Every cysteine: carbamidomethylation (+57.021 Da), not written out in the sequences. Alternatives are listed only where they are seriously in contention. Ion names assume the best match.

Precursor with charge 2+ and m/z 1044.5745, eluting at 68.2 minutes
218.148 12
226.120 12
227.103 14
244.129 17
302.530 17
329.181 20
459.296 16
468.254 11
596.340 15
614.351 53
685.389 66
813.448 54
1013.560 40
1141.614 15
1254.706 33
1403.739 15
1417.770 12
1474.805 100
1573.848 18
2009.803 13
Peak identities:
1474.805: y14
685.389: y6
813.448: y8
614.351: b6
1013.560: y10
1254.706: y12
329.181: y3-NH3
1573.848: y15
244.129: int DK
459.296: y4
596.340: b6-H2O
1141.614: y11
1403.739: b14
227.103: int PE
226.120: int GAP
218.148: y2
1417.770: y13
ID: GITDKVGYIQSLGAPEIQAK
Confidence: firm, 99%
PTMs: none
Formula: C93H154N24O30
Precursor mass error: +3.9 ppm
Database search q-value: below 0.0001

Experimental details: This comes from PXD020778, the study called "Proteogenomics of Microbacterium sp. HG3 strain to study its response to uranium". organism=Microbacterium sp. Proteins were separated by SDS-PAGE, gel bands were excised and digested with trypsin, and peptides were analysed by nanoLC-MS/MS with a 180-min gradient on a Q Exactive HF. The sample: strain: HG3. Protein digestion was performed with trypsin. The data come from Q Exactive HF.